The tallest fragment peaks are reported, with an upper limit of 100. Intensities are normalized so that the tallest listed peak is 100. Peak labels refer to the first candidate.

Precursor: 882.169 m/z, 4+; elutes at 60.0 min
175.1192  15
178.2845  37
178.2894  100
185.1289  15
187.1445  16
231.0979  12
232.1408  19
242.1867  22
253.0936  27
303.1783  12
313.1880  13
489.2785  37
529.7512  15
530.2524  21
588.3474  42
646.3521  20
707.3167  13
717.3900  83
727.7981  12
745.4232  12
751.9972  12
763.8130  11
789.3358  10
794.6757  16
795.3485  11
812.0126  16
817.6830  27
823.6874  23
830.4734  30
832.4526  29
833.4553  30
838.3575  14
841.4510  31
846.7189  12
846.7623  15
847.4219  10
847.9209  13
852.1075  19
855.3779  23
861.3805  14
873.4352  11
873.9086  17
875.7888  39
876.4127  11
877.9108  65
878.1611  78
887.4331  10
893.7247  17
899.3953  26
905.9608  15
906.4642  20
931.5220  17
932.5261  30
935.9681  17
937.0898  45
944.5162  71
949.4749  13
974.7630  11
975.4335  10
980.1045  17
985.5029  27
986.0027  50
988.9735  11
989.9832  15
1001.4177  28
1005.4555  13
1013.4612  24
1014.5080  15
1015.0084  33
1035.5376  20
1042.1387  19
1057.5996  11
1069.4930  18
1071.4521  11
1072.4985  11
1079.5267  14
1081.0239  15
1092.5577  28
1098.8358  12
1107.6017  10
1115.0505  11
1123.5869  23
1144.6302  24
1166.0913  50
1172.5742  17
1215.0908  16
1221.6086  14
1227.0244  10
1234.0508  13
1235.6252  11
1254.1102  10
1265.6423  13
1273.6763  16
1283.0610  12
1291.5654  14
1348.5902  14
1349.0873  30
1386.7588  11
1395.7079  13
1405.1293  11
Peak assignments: {"y1": 175.1192, "y2": 232.1408, "y3": 303.1783, "y5": 489.2785, "y6": 588.3474, "y7": 717.3900, "y8": 830.4734, "y9": 944.5162, "y10": 1057.5996, "y11": 1144.6302, "y12": 1273.6763, "y13": 1386.7588, "b2": 253.0936, "b12++": 727.7981, "b20+++": 794.6757, "b21+++": 823.6874, "b22++": 1291.5654, "b22+++": 861.3805, "b23++": 1348.5902, "b23+++": 899.3953, "b24++": 1405.1293, "b24+++": 937.0898, "b25+++": 980.1045, "b27+++": 1042.1387, "b29+++": 1098.8358, "b22-NH3++": 1283.0610, "precursor-NH3++++": 877.9108, "precursor-NH3++++ isotope": 878.1611, "b23++ isotope": 1349.0873}
Possible peptides:
1. DHTSDQLHEEFDAKDNQELESLNIEVSVAGR | 0.99
Modified residues: none; Formula: C147H229N43O58; Monoisotopic mass: 3524.6292 Da; Protein: Lysine--tRNA ligase, heat inducible (lysU, P0A8N6); Taxon: Escherichia coli; Order not fixed by the main ion series: D1-H2, T3-D12, A13-E18

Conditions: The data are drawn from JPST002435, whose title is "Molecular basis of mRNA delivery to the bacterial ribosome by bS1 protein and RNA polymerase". The sample was sourced from Escherichia coli. Whole-cell cross-linking of E. coli, RpoB pull-down, digestion, peptide size-exclusion chromatography fractionation; LC-MS/MS on Orbitrap Fusion Lumos. The sample: fraction: peptide SEC fraction 7. The sample was digested using trypsin. The spectra come from Orbitrap Fusion Lumos, and fragmentation was by HCD.